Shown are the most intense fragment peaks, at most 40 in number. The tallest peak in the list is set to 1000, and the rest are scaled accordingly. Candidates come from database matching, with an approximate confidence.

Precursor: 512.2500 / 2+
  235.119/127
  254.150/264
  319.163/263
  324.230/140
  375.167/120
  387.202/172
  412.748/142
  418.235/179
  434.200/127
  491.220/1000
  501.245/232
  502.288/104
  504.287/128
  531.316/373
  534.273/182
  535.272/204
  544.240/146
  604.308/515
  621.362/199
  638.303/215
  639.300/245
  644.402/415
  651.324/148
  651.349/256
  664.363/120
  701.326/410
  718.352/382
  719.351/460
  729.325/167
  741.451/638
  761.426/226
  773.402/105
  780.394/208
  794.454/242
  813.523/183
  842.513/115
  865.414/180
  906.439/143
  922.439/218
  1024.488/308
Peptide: TGFNLGSDGR (confident, 99%)
Modifications: none
Molecular formula: C42H66N14O16
Cleavages seen: 6 of 9
Protein: Low-density lipoprotein receptor-related protein 1B (LRP1B, Q9NZR2)
Position in protein: 505-514
Species: Homo sapiens
Order not shown by the fragments: S7-R10
Explained peaks: 434.200 y4, 491.220 y5, 604.308 y6, 701.326 y7-NH3, 718.352 y7, 865.414 y8, 922.439 y9

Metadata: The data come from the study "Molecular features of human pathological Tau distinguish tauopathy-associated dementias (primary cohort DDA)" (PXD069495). Sample origin: Homo sapiens. Sample conditions: material: cerebral cortex; clinical group: chronic traumatic encephalopathy; extract: sarkosyl-insoluble fraction. Proteolysis: trypsin. These spectra were measured on timsTOF Pro.